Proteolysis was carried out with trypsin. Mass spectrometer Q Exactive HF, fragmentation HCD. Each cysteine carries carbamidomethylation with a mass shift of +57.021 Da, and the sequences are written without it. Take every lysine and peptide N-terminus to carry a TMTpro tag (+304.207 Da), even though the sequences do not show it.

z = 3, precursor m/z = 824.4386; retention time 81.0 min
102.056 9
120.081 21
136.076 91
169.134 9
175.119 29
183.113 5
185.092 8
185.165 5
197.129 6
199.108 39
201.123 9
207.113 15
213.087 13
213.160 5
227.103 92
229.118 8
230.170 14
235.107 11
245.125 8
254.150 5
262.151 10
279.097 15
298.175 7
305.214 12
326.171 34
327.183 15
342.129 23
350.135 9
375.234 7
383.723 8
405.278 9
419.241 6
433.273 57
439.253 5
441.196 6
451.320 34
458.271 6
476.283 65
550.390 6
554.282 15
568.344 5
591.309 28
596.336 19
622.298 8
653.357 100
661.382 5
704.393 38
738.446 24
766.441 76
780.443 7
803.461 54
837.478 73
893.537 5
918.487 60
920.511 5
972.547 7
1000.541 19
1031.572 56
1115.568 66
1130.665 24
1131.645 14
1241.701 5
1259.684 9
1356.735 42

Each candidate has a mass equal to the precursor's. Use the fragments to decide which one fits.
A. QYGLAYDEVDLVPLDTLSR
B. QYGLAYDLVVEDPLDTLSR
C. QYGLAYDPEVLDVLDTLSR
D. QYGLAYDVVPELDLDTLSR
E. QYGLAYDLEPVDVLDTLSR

Select C (QYGLAYDPEVLDVLDTLSR).

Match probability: 0.99
Fragment matches: 102.056 [imm. E]; 136.076 [imm. Y]; 175.119 [y1]; 183.113 [internal-LS-H2O]; 185.092 [internal-DP-CO]; 185.165 [internal-VL-CO]; 199.108 [internal-PE-CO]; 201.123 [internal-LS]; 207.113 [internal-AY-CO]; 213.087 [internal-DP]; 213.160 [internal-VL]; 227.103 [internal-PE]; 229.118 [internal-EV]; 235.107 [internal-AY]; 245.125 [y2-NH3]; 262.151 [y2]; 279.097 [internal-YD]; 305.214 [intact tag]; 326.171 [internal-PEV]; 342.129 [internal-DPE]; 350.135 [internal-AYD]; 375.234 [y3]; 405.278 [a1]; 433.273 [b1]; 439.253 [internal-PEVL]; 441.196 [internal-DPEV]; 458.271 [y4-H2O]; 476.283 [y4]; 554.282 [internal-PEVLD]; 568.344 [a2]; 591.309 [y5]; 596.336 [b2]; 653.357 [b3]; 704.393 [y6]; 738.446 [a4]; 766.441 [b4]; 803.461 [y7]; 837.478 [b5]; 918.487 [y8]; 972.547 [a6]; 1000.541 [b6]; 1031.572 [y9]; 1115.568 [b7]; 1259.684 [y11]; 1356.735 [y12]